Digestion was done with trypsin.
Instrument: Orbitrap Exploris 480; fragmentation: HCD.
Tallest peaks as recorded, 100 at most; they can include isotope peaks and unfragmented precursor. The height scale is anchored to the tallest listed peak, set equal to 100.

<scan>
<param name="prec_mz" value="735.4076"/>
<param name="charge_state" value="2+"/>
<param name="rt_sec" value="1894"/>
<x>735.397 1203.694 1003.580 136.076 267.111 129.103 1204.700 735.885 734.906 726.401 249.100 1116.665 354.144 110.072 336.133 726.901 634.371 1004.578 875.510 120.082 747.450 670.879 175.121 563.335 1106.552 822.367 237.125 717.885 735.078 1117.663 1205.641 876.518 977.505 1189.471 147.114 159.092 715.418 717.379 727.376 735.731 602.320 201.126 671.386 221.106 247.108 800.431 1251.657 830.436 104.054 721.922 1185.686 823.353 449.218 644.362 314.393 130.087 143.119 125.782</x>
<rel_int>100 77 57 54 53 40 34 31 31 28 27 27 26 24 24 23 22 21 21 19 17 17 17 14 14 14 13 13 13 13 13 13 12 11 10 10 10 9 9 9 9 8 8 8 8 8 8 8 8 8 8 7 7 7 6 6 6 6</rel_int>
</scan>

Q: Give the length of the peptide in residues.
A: 12 residues long.

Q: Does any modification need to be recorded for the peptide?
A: No.

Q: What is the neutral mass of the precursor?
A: The neutral mass is 1468.801 Da, from (m/z − 1.00728) × 2.

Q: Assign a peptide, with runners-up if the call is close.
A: EHSIQQLAQLFR (confidence 0.90)

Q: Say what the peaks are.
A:
mz,ion
175.121,y1
563.335,y4
634.371,y5
747.450,y6
875.510,y7
1003.580,y8
1116.665,y9
1203.694,y10
670.879,y11²⁺
267.111,b2
354.144,b3
1185.686,y10-H2O
249.100,b2-H2O
336.133,b3-H2O
449.218,b4-H2O
726.401,parent-H2O²⁺
201.126,int(SI)
110.072,imm H
120.082,imm F
671.386,y11²⁺ isotope
726.901,parent-H2O²⁺ isotope
876.518,y7 isotope
1004.578,y8 isotope
1117.663,y9 isotope
1204.700,y10 isotope

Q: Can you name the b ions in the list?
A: b2 and b3.

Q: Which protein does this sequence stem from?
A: NAD dependent epimerase/dehydratase family (DEACI_2861, A0A8S0W423), residues 241 to 252.